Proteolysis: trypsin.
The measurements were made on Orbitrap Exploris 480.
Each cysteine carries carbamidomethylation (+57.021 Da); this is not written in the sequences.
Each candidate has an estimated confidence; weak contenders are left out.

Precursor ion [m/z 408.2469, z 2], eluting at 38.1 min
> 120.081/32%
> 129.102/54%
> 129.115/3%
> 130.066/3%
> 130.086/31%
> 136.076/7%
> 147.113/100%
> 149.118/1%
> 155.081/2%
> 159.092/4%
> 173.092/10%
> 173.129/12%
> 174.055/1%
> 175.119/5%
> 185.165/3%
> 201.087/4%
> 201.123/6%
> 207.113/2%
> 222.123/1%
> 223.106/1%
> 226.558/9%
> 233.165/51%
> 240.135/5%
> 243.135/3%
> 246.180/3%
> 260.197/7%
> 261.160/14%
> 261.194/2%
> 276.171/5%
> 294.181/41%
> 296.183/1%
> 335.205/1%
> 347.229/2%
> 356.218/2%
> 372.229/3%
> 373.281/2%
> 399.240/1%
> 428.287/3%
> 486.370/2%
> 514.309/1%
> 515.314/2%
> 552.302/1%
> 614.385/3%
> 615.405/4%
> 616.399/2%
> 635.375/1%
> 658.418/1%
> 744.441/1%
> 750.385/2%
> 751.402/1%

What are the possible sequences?
#1 AEEILIK 99%

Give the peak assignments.
129.102 (y1-18), 130.086 (y1-17), 147.113 (y1), 173.092 (a2), 201.087 (b2), 260.197 (y2), 356.218 (EIL internal), 373.281 (y3), 399.240 (precursor-18^2+), 615.405 (y5)

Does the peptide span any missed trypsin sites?
None present.

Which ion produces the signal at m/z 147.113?
At m/z 147.113 the ion is y1, which denotes the last residue (K), charge 1+.

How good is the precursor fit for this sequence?
Calculated m/z 408.2473 implies an error of -0.9 ppm.